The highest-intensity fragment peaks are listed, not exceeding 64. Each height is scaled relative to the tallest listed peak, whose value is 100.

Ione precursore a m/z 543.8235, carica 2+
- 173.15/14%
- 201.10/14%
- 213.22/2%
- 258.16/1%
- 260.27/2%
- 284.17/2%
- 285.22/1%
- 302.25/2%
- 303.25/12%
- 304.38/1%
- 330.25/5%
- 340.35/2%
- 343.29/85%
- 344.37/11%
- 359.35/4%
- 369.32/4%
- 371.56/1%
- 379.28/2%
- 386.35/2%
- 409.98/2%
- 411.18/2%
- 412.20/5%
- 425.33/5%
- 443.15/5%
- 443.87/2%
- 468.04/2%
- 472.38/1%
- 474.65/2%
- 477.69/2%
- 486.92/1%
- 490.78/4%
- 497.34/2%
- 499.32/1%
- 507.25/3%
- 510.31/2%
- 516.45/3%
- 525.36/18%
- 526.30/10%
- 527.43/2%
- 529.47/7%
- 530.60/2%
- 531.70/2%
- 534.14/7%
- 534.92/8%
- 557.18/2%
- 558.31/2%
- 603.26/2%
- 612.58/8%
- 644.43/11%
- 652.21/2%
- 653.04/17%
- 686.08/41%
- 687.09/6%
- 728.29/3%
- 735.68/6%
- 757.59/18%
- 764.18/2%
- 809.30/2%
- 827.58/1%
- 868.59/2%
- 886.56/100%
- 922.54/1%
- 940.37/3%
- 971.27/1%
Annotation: 359.35 is y3, 529.47 is y5, 644.43 is y6, 757.59 is y7, 379.28 is y7++, 886.56 is y8, 443.87 is y8++, 201.10 is b2, 330.25 is b3, 443.15 is b4, 558.31 is b5, 728.29 is b7, 425.33 is b4-H2O, 173.15 is a2, 302.25 is a3, 534.92 is precursor-H2O++, 530.60 is y5 isotope
Best hit: TVEIDGIVLK (0.99)
Molecular formula: C49H87N11O16
Calculated mass: 1085.6332 Da
Matched intensity: 41%
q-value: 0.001
Precursor neutral mass: 1085.632 Da

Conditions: Species of origin: Bacteroides thetaiotaomicron. Bacteroides thetaiotaomicron strain 3731 was grown on seaweed-derived carrageenan or galactose as the sole carbon source, in triplicate. Soluble, secreted and membrane proteomes were enriched and analysed by LC-MS/MS to find proteins used in seaweed polysaccharide degradation. Sample conditions: strain: 3731. Protease for the digest: trypsin. These spectra were measured on LTQ Orbitrap Classic. Fragment tolerance: 0.5 m/z.